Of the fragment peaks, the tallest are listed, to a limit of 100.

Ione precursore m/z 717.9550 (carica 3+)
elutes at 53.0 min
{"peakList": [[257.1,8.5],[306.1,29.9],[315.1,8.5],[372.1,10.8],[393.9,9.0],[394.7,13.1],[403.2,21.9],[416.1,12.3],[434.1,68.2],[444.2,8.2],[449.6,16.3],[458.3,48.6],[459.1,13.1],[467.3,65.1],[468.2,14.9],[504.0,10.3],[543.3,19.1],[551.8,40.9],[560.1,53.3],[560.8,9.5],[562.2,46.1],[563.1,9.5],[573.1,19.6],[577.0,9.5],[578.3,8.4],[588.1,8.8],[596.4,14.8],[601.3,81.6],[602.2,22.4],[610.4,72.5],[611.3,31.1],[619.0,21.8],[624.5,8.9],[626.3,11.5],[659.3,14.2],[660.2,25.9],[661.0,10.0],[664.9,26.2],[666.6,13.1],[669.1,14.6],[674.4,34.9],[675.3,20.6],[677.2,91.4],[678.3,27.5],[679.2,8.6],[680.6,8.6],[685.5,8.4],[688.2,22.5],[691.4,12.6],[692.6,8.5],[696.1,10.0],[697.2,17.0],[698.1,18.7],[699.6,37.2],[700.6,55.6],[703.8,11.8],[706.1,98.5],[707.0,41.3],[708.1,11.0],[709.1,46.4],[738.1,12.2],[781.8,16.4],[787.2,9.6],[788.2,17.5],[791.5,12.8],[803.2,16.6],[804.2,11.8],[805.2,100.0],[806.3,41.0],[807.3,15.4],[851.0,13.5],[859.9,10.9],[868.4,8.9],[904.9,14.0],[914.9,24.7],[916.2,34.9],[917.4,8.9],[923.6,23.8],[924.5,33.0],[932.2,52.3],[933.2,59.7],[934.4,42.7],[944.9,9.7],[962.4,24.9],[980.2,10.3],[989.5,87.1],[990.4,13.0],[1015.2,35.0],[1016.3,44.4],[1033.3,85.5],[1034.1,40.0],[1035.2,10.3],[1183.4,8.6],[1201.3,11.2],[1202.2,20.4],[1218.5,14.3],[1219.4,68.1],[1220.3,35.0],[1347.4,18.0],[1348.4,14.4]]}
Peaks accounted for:
- 805.2: y6
- 677.2: y5
- 989.5: b16++
- 1033.3: b9
- 601.3: b10-H2O++
- 610.4: b10++ or y9++
- 434.1: y3
- 1219.4: b10
- 933.2: y7
- 560.1: y8++
- 932.2: b8
- 562.2: y4
- 934.4: y7 M+1
- 806.3: y6 M+1
- 1034.1: b9 M+1
- 1220.3: b10 M+1
- 674.4: b11++
- 306.1: y2
- 678.3: y5 M+1
- 962.4: y15++
- 914.9: b15-H2O++
- 688.2: b6
- 403.2: y6++
- 573.1: b5
- 1347.4: b11
- 803.2: b7
- 1348.4: b11 M+1
- 416.1: y3-H2O
- 738.1: b12++
- 1201.3: b10-H2O
- 859.9: b14++
- 563.1: y4 M+1
- 315.1: a3
Sequences that fit:
1. IDNDDDDETWQQDQQMR: 0.99
Mods: none
Precursor error: -0.7 ppm
Matched intensity: 50%
Backbone bonds with an ion: 13 of 16
From protein: Uncharacterized protein (A0A220K8L1)
Protein positions: 93-109
Precursor neutral mass: 2150.843 Da
Order not fixed by the main ion series: I1-D2, N3-D5

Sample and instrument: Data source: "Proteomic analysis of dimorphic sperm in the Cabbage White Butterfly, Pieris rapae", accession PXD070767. Organism: Pieris rapae rapae. The study characterizes the sperm proteome of the Cabbage White butterfly, comparing fertilizing eupyrene sperm with anucleate apyrene sperm. Sperm morphs were separated by panning from wild-caught adult males, pooled three males per biological replicate (six per morph), and analyzed label-free with technical replicates. Sperm from ejaculatory duct separated by panning in PBS with protease inhibitor, pelleted; tryptic peptides on 50 cm PepMap C18, 240 min gradient, Orbitrap Fusion Lumos DDA positive mode, CID MS2; label-free quantification in Proteome Discoverer 2.4. The sample: health: wild-caught adult male. The proteins underwent trypsin digestion. Spectra were recorded on Orbitrap Fusion Lumos using CID fragmentation. Fragments were measured at unit resolution, so match them within 0.5 m/z.